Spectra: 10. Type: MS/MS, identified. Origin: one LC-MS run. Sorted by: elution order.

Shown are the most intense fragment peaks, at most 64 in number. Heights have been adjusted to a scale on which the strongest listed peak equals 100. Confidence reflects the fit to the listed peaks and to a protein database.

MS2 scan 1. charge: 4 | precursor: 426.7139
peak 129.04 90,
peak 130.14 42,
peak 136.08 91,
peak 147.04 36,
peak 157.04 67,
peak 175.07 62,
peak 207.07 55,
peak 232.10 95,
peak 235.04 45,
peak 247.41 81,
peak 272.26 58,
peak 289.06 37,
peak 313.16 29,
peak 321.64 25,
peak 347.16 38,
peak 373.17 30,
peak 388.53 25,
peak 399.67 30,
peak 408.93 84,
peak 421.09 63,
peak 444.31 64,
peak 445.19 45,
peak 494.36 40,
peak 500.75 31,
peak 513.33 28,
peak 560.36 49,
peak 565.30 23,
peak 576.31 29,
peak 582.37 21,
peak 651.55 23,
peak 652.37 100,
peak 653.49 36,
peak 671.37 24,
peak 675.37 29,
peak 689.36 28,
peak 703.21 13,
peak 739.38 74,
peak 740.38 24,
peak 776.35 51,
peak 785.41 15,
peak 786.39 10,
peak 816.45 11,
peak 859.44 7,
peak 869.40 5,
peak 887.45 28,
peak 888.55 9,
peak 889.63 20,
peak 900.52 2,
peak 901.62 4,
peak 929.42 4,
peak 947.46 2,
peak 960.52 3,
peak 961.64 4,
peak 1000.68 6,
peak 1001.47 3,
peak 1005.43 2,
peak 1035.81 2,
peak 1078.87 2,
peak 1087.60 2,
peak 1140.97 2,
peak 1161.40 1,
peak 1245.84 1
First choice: GFHSGEDSALITTAAAR
Assignment confidence: 85%
Modifications: none
Molecular formula: C72H114N22O26
Calculated monoisotopic mass: 1702.8275 Da
Error: -0.6 ppm
Order taken from the database: G1-F2, H3-S8, I11-T13
Explained peaks: y1-H2O (157.04), y1 (175.07), y4 (388.53), y8²⁺ (408.93), y9²⁺ (444.31), y15³⁺ (500.75), y7 (703.21), y8 (816.45), y9-H2O (869.40), y9 (887.45), y9 M+1 (888.55)

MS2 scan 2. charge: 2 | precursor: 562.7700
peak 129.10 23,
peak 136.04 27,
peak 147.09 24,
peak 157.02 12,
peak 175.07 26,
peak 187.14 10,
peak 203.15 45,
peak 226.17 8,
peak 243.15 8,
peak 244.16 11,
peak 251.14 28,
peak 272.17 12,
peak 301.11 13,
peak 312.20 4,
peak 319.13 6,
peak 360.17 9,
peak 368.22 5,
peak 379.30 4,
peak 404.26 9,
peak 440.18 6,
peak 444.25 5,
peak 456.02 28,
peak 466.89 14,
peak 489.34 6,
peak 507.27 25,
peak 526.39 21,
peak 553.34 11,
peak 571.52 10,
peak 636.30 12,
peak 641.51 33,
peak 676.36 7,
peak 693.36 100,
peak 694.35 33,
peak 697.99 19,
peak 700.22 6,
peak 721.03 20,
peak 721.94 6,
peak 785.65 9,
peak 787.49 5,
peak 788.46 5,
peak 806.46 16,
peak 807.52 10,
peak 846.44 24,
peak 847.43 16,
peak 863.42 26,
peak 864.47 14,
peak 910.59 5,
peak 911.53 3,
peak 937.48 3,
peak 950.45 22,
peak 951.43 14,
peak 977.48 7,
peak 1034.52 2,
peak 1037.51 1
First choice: SSSGLGEFNAR
Assignment confidence: 99%
Modifications: none
Molecular formula: C46H73N15O18
Calculated monoisotopic mass: 1123.5258 Da
Error: -0.3 ppm
Order taken from the database: N9-R11
Explained peaks: a2 (147.09), b2-H2O (157.02), b2 or y1 (175.07), b3-H2O (244.16), b4-H2O (301.11), b4 (319.13), y3 (360.17), y9-H2O²⁺ (466.89), y4 (507.27), y5 (636.30), y6-NH3 (676.36), y6 (693.36), y6 M+1 (694.35), y7 (806.46), y7 M+1 (807.52), y8-NH3 (846.44), y8-NH3 M+1 (847.43), y8 (863.42), y8 M+1 (864.47), y9 or b10 (950.45), y10 (1037.51)

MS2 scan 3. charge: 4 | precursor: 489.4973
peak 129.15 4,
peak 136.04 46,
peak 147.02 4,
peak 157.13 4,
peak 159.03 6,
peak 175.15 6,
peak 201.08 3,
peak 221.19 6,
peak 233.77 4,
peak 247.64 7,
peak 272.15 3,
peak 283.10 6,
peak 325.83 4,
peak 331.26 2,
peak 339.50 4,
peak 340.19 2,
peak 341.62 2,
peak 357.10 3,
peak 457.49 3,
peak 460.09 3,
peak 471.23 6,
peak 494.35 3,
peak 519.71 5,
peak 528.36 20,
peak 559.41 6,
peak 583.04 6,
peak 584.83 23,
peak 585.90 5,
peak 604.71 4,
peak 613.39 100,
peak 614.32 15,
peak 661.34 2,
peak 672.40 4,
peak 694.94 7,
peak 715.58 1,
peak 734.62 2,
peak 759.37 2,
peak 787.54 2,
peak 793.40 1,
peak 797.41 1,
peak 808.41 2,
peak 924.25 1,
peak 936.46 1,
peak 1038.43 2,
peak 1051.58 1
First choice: REAHAILPMQFHSFDR
Assignment confidence: 90%
Modifications: none
Molecular formula: C87H131N27O23S
Calculated monoisotopic mass: 1953.9632 Da
Error: -1.6 ppm
Order taken from the database: R1-A3, P8-M9, F11-D15
Explained peaks: a1 (129.15), y1-H2O (157.13), y1 (175.15), b4²⁺ (247.64), y2-H2O (272.15), b5²⁺ (283.10), b3 (357.10), b4 (494.35), y9²⁺ (583.04), y6 (808.41), y7 (936.46)

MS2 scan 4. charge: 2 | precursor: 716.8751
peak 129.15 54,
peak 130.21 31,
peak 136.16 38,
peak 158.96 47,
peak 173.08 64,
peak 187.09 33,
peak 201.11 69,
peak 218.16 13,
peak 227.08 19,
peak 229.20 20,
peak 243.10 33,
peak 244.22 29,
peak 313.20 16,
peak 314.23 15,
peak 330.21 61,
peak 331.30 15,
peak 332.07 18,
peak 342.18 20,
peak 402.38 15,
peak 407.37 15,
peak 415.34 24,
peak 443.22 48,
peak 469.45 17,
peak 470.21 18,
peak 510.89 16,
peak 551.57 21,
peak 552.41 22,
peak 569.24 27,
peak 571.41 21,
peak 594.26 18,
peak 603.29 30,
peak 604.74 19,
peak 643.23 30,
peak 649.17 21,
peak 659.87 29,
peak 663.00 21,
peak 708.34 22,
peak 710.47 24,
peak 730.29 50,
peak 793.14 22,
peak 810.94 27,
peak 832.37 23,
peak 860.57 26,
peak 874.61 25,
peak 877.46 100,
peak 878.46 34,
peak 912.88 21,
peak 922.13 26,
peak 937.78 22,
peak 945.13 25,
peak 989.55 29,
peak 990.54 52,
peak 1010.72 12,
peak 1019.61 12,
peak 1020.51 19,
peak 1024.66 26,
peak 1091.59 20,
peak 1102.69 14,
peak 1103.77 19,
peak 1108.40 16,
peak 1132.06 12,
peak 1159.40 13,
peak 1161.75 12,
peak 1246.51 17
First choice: SLELLFSSSHNAK
Assignment confidence: 99%
Modifications: none
Molecular formula: C63H101N17O21
Calculated monoisotopic mass: 1431.7358 Da
Error: -0.1 ppm
Order taken from the database: S1-L2, L5-F6, S8-H10, A12-K13
Explained peaks: y1-H2O (129.15), a2 (173.08), b2 (201.11), y2 (218.16), b3 (330.21), y3 (332.07), a4 (415.34), b4 (443.22), y10²⁺ (552.41), y6 (643.23), y7 (730.29), y8 or b8 (877.46), y9 (990.54)

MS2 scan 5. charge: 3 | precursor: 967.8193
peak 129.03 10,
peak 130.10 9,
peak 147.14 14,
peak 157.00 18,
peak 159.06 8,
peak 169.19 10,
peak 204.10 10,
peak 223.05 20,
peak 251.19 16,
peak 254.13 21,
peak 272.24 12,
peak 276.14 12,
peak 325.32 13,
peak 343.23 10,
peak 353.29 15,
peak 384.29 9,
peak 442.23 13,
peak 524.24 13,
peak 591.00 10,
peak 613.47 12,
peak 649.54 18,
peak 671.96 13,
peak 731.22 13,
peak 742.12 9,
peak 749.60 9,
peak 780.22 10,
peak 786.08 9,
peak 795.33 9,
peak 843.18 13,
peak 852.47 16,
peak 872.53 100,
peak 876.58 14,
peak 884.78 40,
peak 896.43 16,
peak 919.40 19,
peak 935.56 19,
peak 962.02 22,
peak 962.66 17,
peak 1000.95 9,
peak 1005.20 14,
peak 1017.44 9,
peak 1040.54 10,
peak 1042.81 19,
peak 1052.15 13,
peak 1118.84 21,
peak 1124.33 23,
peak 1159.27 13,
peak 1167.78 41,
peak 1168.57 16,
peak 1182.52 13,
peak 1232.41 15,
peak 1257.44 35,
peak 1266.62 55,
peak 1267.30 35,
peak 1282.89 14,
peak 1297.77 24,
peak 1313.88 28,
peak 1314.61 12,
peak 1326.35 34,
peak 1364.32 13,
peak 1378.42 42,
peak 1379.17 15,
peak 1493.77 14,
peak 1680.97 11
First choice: SYSTESYGASQTRPVSARPTMAALLEK
Assignment confidence: 90%
Modifications: none
Molecular formula: C124H201N35O43S
Calculated monoisotopic mass: 2900.4338 Da
Error: +0.8 ppm
Order taken from the database: S1-Y2, G8-P19, T20-L24
Explained peaks: y1-H2O (129.03), y1 (147.14), a2 (223.05), b2 (251.19), y2 (276.14), y8 (876.58), y25³⁺ (884.78), b26³⁺ (919.40), prec-H2O³⁺ (962.02), y20²⁺ (1042.81), y21²⁺ (1124.33), y22²⁺ (1167.78), y23²⁺ (1232.41), b24²⁺ (1257.44), y24²⁺ (1282.89), b25²⁺ (1313.88), y25²⁺ (1326.35), b26²⁺ (1378.42)

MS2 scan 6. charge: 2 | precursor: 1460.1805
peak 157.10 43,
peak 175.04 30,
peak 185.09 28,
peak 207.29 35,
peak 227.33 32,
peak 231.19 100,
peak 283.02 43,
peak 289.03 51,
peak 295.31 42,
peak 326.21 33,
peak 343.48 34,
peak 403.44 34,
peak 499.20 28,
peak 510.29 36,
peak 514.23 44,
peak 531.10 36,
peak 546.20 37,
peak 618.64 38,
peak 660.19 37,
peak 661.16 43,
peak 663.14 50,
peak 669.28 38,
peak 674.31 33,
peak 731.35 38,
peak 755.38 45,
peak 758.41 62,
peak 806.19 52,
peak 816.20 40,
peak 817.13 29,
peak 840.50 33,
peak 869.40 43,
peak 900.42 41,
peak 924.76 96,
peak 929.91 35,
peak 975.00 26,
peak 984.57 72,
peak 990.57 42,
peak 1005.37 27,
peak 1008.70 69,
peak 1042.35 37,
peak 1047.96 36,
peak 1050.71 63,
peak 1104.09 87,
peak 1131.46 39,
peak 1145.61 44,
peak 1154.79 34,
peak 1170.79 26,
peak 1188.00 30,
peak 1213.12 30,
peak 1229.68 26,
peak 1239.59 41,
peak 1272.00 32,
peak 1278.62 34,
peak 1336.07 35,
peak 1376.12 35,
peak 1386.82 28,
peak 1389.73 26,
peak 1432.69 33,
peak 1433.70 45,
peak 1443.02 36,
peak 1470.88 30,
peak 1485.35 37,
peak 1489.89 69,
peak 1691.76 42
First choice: VMIISTMEPQVSNGPTSNTSNGPSSNNR
Assignment confidence: 90%
Modifications: none
Molecular formula: C117H195N37O46S2
Calculated monoisotopic mass: 2918.3498 Da
Error: -1.2 ppm
Order taken from the database: V1-M2, I3-V11, S12-N13, P15-N21, P23-S25
Explained peaks: y1-H2O (157.10), y1 (175.04), b2 (231.19), y2 (289.03), b3-H2O (326.21), y3 (403.44), y6 (674.31), y7 (731.35), b7-H2O (758.41), b9-H2O (984.57), b11 (1229.68), y14 (1432.69), y15 (1489.89)

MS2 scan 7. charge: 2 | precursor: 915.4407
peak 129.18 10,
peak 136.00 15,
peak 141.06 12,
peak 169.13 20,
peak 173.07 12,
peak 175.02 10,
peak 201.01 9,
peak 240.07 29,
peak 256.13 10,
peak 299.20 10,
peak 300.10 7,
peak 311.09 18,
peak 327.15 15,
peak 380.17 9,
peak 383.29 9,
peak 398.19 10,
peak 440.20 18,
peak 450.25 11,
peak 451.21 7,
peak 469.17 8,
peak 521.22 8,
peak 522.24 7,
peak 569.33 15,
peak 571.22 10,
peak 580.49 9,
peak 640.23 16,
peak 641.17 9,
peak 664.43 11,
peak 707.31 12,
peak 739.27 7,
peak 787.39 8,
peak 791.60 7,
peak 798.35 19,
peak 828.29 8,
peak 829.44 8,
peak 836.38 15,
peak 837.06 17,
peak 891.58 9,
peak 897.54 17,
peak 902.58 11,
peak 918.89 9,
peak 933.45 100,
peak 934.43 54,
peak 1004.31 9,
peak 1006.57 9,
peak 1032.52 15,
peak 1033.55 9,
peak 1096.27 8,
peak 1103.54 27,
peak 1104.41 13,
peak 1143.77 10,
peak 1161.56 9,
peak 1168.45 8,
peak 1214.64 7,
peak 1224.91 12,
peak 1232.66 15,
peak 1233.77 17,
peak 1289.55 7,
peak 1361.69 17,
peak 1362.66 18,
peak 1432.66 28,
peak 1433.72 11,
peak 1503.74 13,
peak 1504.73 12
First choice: ASPAAAEEAVPEWASCLK
Assignment confidence: 99%
Modifications: none
Molecular formula: C80H124N20O27S
Calculated monoisotopic mass: 1828.8665 Da
Error: +0.2 ppm
Order taken from the database: A1-P3, S15-K18
Explained peaks: y1-H2O (129.18), b2-H2O (141.06), b3 (256.13), a4 (299.20), b4 (327.15), b5-H2O (380.17), b5 (398.19), y4 (450.25), b6 (469.17), y5 (521.22), y6 (707.31), b9 (798.35), y7 (836.38), b10 (897.54), y8 (933.45), y8 M+1 (934.43), y9 (1032.52), y9 M+1 (1033.55), y10 (1103.54), y10 M+1 (1104.41), y11-H2O (1214.64), y11 (1232.66), y12 (1361.69), b14-H2O (1362.66), y13 (1432.66), y13 M+1 (1433.72), y14 (1503.74), y14 M+1 (1504.73)

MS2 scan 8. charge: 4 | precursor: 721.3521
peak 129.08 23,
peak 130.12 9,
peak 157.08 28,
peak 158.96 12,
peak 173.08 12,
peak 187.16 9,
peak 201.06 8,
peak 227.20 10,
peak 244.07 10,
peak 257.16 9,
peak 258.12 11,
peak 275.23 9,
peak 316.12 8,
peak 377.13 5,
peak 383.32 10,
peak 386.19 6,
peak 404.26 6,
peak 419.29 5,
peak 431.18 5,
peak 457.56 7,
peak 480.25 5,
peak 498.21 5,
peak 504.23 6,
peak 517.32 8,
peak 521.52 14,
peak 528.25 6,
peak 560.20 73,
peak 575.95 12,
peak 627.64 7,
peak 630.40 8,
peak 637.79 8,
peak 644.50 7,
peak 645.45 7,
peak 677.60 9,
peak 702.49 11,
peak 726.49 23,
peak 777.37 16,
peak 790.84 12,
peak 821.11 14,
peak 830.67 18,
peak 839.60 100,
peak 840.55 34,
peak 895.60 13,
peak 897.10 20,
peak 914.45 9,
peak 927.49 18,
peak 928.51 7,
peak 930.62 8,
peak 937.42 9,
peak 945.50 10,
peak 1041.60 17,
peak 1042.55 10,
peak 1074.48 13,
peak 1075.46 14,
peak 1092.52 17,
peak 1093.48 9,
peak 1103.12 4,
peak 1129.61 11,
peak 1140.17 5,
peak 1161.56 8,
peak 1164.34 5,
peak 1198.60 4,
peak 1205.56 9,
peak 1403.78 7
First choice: EADLSWKDFLPEGEDVHHFLLEQK
Assignment confidence: 99%
Modifications: none
Molecular formula: C132H192N32O41
Calculated monoisotopic mass: 2881.3923 Da
Error: -4.5 ppm
Order taken from the database: E1-A2, L4-W6, K7-D8, G13-D15, V16-H17, Q23-K24
Explained peaks: a2 (173.08), b2 (201.06), y2-H2O (257.16), y2-NH3 (258.12), y2 (275.23), b3 (316.12), y3-H2O (386.19), y3 (404.26), b5-H2O (498.21), y4 (517.32), y14³⁺ (560.20), y9²⁺ (575.95), y5 (630.40), b6 (702.49), y12²⁺ (726.49), y6 (777.37), y13²⁺ (790.84), b7 or y14-H2O²⁺ (830.67), y14²⁺ (839.60), y7 (914.45), b8-H2O (927.49), b8 (945.50), b9-H2O (1074.48), b9-NH3 (1075.46), b9 (1092.52), b9 M+1 (1093.48), b10 (1205.56)

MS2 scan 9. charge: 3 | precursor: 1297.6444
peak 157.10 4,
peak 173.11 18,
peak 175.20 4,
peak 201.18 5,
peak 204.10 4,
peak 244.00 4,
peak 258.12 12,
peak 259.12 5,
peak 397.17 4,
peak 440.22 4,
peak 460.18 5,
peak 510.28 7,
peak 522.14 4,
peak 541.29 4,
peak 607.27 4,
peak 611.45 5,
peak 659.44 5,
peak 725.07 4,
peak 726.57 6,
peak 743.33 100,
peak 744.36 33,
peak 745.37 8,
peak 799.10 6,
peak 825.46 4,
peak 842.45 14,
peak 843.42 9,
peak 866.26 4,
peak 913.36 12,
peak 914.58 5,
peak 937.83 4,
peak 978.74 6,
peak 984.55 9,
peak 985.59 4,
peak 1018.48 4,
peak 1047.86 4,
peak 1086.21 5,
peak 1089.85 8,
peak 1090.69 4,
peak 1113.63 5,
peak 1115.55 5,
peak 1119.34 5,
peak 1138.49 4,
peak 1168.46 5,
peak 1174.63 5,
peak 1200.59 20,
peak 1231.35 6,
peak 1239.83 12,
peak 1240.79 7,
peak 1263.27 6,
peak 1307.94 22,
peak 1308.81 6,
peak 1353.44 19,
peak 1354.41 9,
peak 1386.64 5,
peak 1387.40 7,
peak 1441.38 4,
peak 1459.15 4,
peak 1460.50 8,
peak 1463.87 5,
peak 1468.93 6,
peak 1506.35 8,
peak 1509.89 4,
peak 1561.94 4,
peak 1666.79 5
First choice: VTITLTDVNDNPPKFPQSVYQM[+15.9949]SVSEAAVPGEEVGR
Assignment confidence: 90%
Modifications: oxidation on M22
Molecular formula: C169H268N44O59S
Calculated monoisotopic mass: 3889.9044 Da
Error: +1.8 ppm
Order taken from the database: V1-T2, I3-N11, P12-Y20, Q21-M22, S23-V24, E26-A27, P30-E32, E33-G35
Explained peaks: y1-H2O (157.10), a2 (173.11), y1 (175.20), b2 (201.18), b4-H2O (397.17), y4 (460.18), b5-H2O (510.28), y7 (743.33), y8 (842.45), y9 (913.36), y10 or b18²⁺ (984.55), y11 (1113.63), b20²⁺ (1115.55), b11-H2O (1168.46), y12 (1200.59), y25²⁺ (1353.44), y14 (1386.64)

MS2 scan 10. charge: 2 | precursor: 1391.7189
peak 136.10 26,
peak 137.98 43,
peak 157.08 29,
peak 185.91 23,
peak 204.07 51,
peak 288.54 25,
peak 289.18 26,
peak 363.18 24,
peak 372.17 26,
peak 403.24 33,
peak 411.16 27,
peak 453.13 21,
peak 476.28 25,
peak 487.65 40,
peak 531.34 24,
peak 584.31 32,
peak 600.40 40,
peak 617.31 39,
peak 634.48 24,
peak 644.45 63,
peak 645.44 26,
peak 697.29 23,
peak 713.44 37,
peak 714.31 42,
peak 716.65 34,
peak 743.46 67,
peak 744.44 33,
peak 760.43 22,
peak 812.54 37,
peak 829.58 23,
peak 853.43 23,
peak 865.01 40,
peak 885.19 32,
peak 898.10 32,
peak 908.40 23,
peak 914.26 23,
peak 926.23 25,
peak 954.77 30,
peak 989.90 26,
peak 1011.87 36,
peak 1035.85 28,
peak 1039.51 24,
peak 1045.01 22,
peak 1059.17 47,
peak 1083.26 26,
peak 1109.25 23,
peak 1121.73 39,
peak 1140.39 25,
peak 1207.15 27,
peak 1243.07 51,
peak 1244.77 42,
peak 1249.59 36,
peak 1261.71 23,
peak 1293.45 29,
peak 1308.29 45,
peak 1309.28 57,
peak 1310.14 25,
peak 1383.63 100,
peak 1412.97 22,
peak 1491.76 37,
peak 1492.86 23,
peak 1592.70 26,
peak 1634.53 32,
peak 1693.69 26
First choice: NGQGFILVYSLVNQQSFQDIKPMR
Assignment confidence: 90%
Modifications: none
Molecular formula: C125H196N34O36S
Calculated monoisotopic mass: 2781.4272 Da
Error: -1.4 ppm
Order taken from the database: N1-F5, L7-V8, Y9-V12, N13-Q14, S16-D19, P22-R24
Explained peaks: Y immonium (136.10), y1-H2O (157.08), y2-NH3 (289.18), y3 (403.24), a5 (476.28), y4 (531.34), b6 (617.31), y5 (644.45), y5 M+1 (645.44), b7-NH3 (713.44), b8-NH3 (812.54), b8 (829.58), y9 (1121.73), y19²⁺ (1140.39), y10 (1249.59), y12 (1491.76), y12 M+1 (1492.86)

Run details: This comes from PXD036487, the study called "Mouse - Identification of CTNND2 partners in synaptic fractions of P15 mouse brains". Organism: Mus musculus. The sample: strain: Swiss; material: brain synaptic membrane fraction; time: postnatal day 15. Digestion of the proteins employed trypsin. Instrument: Orbitrap Fusion; fragmentation: HCD. Expect fragment mass errors of up to 0.5 m/z.